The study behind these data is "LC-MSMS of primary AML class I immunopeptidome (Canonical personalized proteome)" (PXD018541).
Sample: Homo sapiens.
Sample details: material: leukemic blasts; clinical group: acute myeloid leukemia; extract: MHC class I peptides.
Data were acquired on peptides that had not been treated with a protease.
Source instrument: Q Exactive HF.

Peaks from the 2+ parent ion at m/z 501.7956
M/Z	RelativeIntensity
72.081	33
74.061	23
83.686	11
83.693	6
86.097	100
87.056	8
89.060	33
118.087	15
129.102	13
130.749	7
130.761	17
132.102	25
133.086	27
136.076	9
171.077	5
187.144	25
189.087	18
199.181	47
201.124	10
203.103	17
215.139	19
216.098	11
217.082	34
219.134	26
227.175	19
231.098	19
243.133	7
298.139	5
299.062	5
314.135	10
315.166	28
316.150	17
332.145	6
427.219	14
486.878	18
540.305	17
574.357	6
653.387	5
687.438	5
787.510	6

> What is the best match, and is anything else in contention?
SEVLINSKL
Assignment confidence: 0.90

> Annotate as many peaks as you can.
132.102: y1
574.357: y5
687.438: y6
217.082: b2
316.150: b3
298.139: b3-H2O
189.087: a2
315.166: INS internal
72.081: immonium V
86.097: immonium L/I
87.056: immonium N

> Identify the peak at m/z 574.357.
Ion y5 is the peak at m/z 574.357: the last 5 residues (INSKL), charge 1+.